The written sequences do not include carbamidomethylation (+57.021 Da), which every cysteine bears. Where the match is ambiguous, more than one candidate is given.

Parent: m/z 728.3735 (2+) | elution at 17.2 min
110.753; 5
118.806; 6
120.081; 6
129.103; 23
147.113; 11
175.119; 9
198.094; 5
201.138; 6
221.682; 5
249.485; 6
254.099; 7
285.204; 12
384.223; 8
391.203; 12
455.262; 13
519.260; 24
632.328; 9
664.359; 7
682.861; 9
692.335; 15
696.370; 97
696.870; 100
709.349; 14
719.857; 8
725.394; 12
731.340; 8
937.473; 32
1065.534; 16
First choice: KRPDEVPDAGPM(ox)K (probable, 90%)
Mods: oxidation on M12
Elemental formula: C61H102N18O21S
Theoretical neutral mass: 1454.7188 Da
Explained intensity: 77%
Cleavages seen: 5 of 12
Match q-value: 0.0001
Residues whose order the peaks leave open: K1-R2, P3-V6, P7-D8, A9-G10, P11-M12
Peak identities:
129.103,y_1-H2O+
147.113,y_1+
285.204,b_2+
384.223,y_4-CH4SO+
391.203,y_3+
455.262,y_5-CH4SO+
519.260,y_5+
696.370,precursor-CH4SO++
696.870,precursor-CH4SO++ isotope
719.857,precursor-NH3++
725.394,b_6+
731.340,y_7+
937.473,b_8+
1065.534,b_10+

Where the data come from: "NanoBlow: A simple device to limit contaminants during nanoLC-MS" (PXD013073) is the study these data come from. Species: Mus musculus. Whole mouse brain lysed in SDC, reduced/alkylated, trypsin digested, HLB-SPE cleanup; Easy-nLC 1000 with 7 cm C18-AQ column, 12 or 120 min gradients, Q Exactive positive mode, top-15 DDA HCD. The sample: material: brain tryptic digest; dose: 100 ng peptide injected. The protease used was trypsin. Setup: Q Exactive, HCD.